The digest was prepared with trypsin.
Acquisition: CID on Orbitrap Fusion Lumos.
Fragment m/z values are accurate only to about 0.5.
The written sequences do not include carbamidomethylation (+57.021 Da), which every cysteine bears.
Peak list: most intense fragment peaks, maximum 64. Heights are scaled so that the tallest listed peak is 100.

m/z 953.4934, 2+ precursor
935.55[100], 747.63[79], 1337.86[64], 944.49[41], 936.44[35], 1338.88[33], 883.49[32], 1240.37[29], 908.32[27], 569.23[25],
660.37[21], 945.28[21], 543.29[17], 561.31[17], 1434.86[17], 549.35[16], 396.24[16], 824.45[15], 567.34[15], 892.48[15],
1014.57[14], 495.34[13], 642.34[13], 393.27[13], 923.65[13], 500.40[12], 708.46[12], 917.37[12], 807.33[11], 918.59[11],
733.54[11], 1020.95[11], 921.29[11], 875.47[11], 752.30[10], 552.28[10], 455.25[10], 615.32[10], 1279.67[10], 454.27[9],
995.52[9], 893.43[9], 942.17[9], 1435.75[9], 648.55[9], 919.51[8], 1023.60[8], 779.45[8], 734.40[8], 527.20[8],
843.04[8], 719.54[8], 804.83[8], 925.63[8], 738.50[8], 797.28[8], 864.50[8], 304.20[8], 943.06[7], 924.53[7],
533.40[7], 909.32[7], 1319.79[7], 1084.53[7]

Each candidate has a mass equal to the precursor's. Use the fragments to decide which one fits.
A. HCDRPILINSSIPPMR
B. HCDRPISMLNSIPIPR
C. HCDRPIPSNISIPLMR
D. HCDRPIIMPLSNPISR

HCDRPIIMPLSNPISR, labeled D. A count of matched b and y ions gives 10 for A, 8 for B, 7 for C and 12 for D.

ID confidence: 0.99
Peak labels: y8 883.49; y9 1014.57; y12 1337.86; y13^2 747.63; y14^2 804.83; b4 569.23; b6 779.45; b7 892.48; b8 1023.60; b12 1434.86; y4-H2O 454.27; y4-NH3 455.25; y12-H2O 1319.79; y13-H2O^2 738.50; b4-NH3 552.28; b7-NH3 875.47; a7 864.50; a8 995.52; precursor-H2O^2 944.49; b7 iso1 893.43; y12 iso1 1338.88; b12 iso1 1435.75